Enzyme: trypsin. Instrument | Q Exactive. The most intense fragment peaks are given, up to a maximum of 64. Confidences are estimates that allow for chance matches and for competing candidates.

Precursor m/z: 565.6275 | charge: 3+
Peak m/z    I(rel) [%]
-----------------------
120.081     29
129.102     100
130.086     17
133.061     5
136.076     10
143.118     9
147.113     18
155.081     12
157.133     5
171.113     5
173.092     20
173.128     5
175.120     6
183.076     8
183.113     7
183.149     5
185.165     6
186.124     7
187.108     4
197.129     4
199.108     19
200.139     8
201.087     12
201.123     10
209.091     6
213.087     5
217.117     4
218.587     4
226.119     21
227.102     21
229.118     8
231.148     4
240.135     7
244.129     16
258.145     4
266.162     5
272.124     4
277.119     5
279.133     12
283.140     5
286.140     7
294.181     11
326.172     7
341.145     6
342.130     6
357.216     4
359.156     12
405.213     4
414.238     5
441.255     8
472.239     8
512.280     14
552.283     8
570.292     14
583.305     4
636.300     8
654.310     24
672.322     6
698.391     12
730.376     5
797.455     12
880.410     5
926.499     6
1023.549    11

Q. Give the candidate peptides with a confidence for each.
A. EALDKDPEVKEFFK
Conf.: very high, 99%

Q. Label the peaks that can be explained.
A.
m/z 129.10: y(1)-H2O
m/z 120.08: Imm-F
m/z 654.31: b(6)-H2O
m/z 173.09: a(2)
m/z 147.11: y(1)
m/z 130.09: y(1)-NH3
m/z 512.28: y(8)++
m/z 570.29: y(4)
m/z 698.39: y(5)
m/z 201.09: b(2)
m/z 797.46: y(6)
m/z 359.16: internal DKD
m/z 1023.55: y(8)
m/z 294.18: y(2)
m/z 552.28: y(4)-H2O
m/z 472.24: internal LDKD
m/z 441.26: y(3)
m/z 183.08: b(2)-H2O
m/z 326.17: internal PEV
m/z 342.13: internal DPE
m/z 672.32: b(6)
m/z 926.50: y(7)
m/z 730.38: internal PEVKEF
m/z 880.41: b(8)-H2O
m/z 357.22: internal LDK
m/z 583.31: internal PEVKE
m/z 405.21: internal KEF

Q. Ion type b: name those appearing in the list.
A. b2 and b6.